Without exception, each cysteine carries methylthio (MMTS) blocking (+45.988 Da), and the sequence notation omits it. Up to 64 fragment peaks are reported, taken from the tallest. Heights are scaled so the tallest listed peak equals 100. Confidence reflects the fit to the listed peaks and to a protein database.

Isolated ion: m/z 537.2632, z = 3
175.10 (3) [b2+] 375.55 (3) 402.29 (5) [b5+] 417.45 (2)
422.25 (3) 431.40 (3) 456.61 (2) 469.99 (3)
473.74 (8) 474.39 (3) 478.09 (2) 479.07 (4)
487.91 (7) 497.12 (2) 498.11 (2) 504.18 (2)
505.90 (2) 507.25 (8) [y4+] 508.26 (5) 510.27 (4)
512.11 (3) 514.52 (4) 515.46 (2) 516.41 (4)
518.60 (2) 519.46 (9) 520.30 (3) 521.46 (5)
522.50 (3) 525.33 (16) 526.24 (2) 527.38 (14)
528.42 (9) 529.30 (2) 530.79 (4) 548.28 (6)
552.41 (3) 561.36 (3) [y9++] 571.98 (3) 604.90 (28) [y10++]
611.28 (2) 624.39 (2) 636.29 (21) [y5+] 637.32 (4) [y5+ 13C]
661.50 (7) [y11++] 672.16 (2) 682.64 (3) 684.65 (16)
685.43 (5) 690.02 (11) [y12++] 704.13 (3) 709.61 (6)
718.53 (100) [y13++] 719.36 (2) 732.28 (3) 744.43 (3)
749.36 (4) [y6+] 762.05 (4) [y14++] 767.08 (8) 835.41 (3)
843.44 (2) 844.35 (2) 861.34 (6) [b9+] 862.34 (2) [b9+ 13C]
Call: SSGGLSKDEIENM(ox)VK (confident, 99%)
PTMs: oxidation on M13 | Calculated monoisotopic mass: 1608.7665 Da | Precursor mass error: +0.8 ppm | Intensity explained: 49% | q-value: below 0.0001 | Measured neutral mass: 1608.768 Da | Order not fixed by the main ion series: K7-E9, N12-K15

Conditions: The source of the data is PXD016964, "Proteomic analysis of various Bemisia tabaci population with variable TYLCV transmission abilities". The analysed material came from Bemisia tabaci. Recorded for this sample: material: whole adult insects; medium: cotton seedlings. Peptides were generated by digestion with trypsin. Instrument: LTQ Orbitrap Velos. Expect fragment mass errors of up to 0.5 m/z.